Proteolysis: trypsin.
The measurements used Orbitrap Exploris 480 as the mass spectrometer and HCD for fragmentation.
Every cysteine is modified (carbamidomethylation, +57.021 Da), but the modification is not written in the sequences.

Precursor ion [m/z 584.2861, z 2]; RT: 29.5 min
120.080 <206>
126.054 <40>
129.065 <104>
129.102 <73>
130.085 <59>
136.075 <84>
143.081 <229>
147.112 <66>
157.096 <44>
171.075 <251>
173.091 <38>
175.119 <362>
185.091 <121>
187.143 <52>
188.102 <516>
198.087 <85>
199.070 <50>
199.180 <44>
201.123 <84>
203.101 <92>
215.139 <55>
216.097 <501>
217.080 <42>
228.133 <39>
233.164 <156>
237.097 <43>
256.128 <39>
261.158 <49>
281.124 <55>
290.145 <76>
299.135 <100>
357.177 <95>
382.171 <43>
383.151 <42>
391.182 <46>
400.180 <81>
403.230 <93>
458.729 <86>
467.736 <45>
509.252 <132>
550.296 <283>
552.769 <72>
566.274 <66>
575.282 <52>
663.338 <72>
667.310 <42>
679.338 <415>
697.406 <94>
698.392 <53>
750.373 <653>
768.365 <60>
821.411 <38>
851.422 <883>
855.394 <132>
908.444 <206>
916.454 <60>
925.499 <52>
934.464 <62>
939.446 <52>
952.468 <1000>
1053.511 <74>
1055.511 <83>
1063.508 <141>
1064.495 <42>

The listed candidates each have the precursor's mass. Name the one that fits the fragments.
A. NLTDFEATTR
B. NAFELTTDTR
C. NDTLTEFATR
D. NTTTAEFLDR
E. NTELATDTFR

D. Count the b and y ions that match: 3 for A, 3 for B, 2 for C, 10 for D and 4 for E.

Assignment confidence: very high, 99%
What each peak is: 952.47 y8+, 851.42 y7+, 750.37 y6+, 188.10 a2+, 216.10 b2+, 679.34 y5+, 175.12 y1+, 550.30 y4+, 120.08 Imm-F, 233.16 internal-FL-CO, 185.09 internal-TT-H2O, 299.14 b3-H2O+, 403.23 y3+, 203.10 internal-TT, 198.09 b2-H2O+, 400.18 b4-H2O+, 290.15 y2+, 1053.51 y9+, 934.46 y8-H2O+, 575.28 parent-H2O++, 199.07 b2-NH3+, 261.16 internal-FL, 467.74 y8-H2O++, 173.09 internal-TA